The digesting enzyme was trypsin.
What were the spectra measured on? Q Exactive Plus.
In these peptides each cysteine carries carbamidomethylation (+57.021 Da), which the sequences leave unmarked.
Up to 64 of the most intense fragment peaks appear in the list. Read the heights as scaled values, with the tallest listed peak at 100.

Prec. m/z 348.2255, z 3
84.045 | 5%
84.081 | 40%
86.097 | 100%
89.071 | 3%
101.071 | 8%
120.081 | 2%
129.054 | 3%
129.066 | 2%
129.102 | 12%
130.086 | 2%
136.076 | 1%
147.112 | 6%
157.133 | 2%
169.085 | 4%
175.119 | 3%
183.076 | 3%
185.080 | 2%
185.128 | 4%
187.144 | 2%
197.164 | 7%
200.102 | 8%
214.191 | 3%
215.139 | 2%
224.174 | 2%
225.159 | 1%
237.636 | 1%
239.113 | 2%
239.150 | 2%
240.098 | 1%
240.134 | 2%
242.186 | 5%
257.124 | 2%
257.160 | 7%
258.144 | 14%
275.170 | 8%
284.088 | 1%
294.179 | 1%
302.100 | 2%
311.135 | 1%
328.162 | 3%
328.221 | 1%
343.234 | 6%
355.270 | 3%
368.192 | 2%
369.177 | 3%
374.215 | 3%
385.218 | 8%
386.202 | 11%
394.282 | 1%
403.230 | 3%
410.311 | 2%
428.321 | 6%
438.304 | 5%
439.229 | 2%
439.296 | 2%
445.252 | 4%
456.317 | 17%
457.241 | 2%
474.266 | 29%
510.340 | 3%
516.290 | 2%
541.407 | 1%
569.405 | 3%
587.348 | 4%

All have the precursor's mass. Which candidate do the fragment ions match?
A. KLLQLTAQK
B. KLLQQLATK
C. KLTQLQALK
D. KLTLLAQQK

D fits best.

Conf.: 99%
Ions assigned: 147.11 y1 | 275.17 y2 | 403.23 y3 | 474.27 y4 | 237.64 y4^2 | 587.35 y5 | 294.18 y5^2 | 242.19 b2 | 343.23 b3 | 456.32 b4 | 569.41 b5 | 129.10 y1-H2O | 130.09 y1-NH3 | 257.16 y2-H2O | 258.14 y2-NH3 | 385.22 y3-H2O | 386.20 y3-NH3 | 457.24 y4-NH3 | 224.17 b2-H2O | 225.16 b2-NH3 | 438.30 b4-H2O | 439.30 b4-NH3 | 214.19 a2 | 428.32 a4 | 541.41 a5 | 157.13 internal LA-CO | 185.13 internal LA | 187.14 internal LT-CO | 200.10 internal AQ | 215.14 internal LT | 257.12 internal QQ | 328.16 internal AQQ | 328.22 internal LTL | 84.05 Imm-Q-NH3 | 84.08 Imm-K-NH3 | 86.10 Imm-L/I | 101.07 Imm-Q
Likely also present: EGDLLAAQAR (3+), giving 175.12 y1 | 302.10 b3 | 374.22 y3 | 445.25 y4 | 516.29 y5